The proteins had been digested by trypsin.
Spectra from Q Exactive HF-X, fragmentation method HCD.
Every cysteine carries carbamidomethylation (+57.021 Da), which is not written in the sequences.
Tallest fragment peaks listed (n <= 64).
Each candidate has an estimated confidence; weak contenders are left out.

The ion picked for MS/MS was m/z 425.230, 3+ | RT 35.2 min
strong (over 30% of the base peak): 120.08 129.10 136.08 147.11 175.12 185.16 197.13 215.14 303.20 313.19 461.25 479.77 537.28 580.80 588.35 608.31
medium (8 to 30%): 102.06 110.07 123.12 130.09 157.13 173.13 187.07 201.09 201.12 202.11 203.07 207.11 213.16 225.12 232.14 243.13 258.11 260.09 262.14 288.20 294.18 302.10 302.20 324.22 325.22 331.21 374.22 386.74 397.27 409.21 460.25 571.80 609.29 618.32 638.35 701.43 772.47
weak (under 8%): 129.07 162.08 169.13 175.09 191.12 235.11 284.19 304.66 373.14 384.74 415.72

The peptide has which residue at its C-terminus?
Residue: arginine (R).

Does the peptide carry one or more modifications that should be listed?
No.

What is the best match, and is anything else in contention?
LSDGEALKEVGR [confident]

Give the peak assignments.
102.06 (Imm-E), 173.13 (a2), 175.12 (y1), 201.12 (b2), 232.14 (y2), 258.11 (int GEA), 260.09 (int SDG), 302.10 (int DGE), 331.21 (y3), 373.14 (int DGEA), 386.74 (y7++), 460.25 (y4), 479.77 (y9++), 537.28 (y10++), 571.80 (y11-H2O++), 580.80 (y11++), 588.35 (y5), 701.43 (y6), 772.47 (y7)